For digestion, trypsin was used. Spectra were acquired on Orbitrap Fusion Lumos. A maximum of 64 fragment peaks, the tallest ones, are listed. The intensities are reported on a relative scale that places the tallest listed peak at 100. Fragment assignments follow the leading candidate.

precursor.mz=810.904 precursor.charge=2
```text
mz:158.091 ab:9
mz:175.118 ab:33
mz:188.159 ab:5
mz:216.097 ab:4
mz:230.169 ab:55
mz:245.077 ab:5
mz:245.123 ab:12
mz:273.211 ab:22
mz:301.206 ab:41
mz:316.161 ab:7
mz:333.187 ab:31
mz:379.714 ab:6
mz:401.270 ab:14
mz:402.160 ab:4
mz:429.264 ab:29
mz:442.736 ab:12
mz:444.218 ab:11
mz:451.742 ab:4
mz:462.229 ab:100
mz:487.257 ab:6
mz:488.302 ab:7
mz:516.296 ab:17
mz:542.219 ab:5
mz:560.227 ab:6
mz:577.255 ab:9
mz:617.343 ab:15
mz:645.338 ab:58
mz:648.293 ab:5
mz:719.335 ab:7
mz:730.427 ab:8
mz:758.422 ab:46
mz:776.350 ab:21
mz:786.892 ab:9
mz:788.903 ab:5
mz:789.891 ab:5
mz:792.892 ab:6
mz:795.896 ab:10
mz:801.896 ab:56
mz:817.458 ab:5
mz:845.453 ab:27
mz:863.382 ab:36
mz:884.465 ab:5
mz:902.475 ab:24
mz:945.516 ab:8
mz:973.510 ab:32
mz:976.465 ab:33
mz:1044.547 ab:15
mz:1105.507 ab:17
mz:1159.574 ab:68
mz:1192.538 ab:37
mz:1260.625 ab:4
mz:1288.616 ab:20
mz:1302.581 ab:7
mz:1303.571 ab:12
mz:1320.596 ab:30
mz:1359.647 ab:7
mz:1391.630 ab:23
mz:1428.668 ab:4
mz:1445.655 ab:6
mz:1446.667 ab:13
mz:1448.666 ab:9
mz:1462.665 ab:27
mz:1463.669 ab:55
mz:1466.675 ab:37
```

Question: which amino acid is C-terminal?
R, arginine.

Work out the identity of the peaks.
- y1-17, 158.091
- y1, 175.118
- internal-QS, 216.097
- intact tag, 230.169
- internal-DE, 245.077
- y2-17, 245.123
- a1, 273.211
- b1, 301.206
- y3-17, 316.161
- y3, 333.187
- a2, 401.270
- b2, 429.264
- y4-18, 444.218
- y4, 462.229
- a3, 488.302
- b3, 516.296
- y5-17, 560.227
- y5, 577.255
- a4, 617.343
- b4, 645.338
- y6, 648.293
- y7, 719.335
- a5, 730.427
- b5, 758.422
- y8, 776.350
- precursor-18(2+), 801.896
- a6, 817.458
- b6, 845.453
- y9, 863.382
- b7-18, 884.465
- b7, 902.475
- a8, 945.516
- b8, 973.510
- y10, 976.465
- b9, 1044.547
- y11, 1105.507
- b10, 1159.574
- y12, 1192.538
- a11, 1260.625
- b11, 1288.616
- y13-18, 1302.581
- y13-17, 1303.571
- y13, 1320.596
- b12, 1359.647
- b13-18, 1428.668

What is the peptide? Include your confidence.
[TMT6plex]-AQSELSGAADEASR - firm, 99%

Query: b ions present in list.
b1, b2, b3, b4, b5, b6, b7, b8, b9, b10, b11 and b12.